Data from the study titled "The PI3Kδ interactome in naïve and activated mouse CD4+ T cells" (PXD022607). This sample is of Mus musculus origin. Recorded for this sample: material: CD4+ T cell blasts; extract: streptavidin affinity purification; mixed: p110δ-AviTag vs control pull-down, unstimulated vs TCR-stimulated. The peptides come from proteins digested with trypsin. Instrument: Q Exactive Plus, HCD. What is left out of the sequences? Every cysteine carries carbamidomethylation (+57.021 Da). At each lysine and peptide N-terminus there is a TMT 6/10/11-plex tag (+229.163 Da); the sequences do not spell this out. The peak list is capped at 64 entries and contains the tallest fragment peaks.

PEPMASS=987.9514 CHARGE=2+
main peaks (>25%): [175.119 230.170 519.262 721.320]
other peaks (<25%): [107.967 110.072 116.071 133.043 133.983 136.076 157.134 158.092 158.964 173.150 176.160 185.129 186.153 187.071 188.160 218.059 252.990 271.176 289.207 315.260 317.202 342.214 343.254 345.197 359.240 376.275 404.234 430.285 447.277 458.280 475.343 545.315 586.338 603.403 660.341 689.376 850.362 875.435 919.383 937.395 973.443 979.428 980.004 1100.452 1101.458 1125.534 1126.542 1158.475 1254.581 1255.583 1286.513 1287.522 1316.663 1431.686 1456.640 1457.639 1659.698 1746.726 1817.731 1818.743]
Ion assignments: y1 175.12 | y3 359.24 | y6 689.38 | y8 875.44 | y10 1125.53 | y11 1254.58 | y13 1456.64 | b1 317.20 | b2 404.23 | b3 519.26 | b5 721.32 | b6 850.36 | b7 937.40 | b8 1100.45 | b10 1286.51 | y1-NH3 158.09 | y2-NH3 271.18 | y3-NH3 342.21 | b7-H2O 919.38 | a1 289.21 | precursor-NH3++ 979.43 | int(IA-CO) 157.13 | int(IA) 185.13 | int(GE) 187.07 | int(GC) 218.06 | imm C(cam) 133.04 | imm Y 136.08 | intact tag 230.17 | b8 iso1 1101.46 | b10 iso1 1287.52
Proposed peptide: SSDSDESYGEGCIALR, fairly confident
PTMs: only the fixed ones
Elemental formula: C77[13C]4H128N21[15N]O33S
Calculated mass: 1973.8839 Da
Bonds covered: 10 of 15
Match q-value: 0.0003
Species: Mus musculus
Neutral mass: 1973.888 Da